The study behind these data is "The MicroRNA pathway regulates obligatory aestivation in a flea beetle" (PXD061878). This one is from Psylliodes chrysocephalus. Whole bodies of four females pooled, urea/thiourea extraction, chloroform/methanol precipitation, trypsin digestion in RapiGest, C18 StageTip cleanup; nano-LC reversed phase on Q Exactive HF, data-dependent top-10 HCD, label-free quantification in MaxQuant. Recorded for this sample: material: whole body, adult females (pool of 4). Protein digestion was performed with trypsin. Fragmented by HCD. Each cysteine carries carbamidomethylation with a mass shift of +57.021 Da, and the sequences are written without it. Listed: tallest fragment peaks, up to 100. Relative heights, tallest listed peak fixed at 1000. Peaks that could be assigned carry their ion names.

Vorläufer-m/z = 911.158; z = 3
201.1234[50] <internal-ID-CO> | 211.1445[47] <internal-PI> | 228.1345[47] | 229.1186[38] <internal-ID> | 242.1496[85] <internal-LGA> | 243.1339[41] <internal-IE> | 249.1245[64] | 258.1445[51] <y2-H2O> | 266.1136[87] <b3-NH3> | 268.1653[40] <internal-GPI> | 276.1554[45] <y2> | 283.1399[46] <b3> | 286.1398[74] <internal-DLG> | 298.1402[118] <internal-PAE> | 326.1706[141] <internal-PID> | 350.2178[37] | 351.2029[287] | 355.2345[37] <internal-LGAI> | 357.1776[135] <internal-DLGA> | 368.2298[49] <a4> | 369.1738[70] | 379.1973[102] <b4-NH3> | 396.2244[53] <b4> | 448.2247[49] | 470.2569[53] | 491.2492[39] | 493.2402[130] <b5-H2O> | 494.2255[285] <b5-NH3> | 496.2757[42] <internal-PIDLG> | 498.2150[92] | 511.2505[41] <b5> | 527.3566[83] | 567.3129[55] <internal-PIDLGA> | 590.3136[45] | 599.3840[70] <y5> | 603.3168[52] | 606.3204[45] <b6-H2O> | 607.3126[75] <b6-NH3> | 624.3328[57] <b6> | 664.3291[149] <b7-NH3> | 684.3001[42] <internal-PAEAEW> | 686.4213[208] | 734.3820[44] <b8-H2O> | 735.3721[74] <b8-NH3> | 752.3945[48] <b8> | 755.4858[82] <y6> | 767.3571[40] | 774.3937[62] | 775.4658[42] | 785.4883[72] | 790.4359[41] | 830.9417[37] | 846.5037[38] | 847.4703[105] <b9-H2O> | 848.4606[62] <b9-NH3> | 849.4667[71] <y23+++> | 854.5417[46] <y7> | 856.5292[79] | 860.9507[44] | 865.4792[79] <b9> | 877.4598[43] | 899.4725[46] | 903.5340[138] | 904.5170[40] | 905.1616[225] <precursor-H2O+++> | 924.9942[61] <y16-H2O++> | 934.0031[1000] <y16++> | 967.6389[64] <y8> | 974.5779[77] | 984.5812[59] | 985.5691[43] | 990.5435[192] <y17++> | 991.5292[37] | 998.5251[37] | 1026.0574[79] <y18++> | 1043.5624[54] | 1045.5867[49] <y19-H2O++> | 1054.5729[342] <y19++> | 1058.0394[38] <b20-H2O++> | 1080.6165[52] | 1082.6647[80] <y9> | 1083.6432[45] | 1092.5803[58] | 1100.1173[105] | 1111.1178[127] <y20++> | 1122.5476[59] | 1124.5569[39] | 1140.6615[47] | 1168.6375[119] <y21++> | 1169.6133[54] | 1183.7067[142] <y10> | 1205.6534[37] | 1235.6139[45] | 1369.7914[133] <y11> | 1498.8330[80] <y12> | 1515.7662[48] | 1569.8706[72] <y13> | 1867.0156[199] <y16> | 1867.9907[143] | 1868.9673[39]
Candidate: QGPIDLGAIPAEAEWTDIVRPIIEK (prob. 99%)
Matched intensity: 67%
Backbone bonds with an ion: 18 of 24
Protein match: Ubiquitin carboxyl-terminal hydrolase (PSYICH_LOCUS2372, A0A9P0CF93)
Residues: 183-207
Taxon: Psylliodes chrysocephalus
Observed mass: 2730.452 Da
Residues whose order the peaks leave open: Q1-G2, P10-E12, P21-I23, E24-K25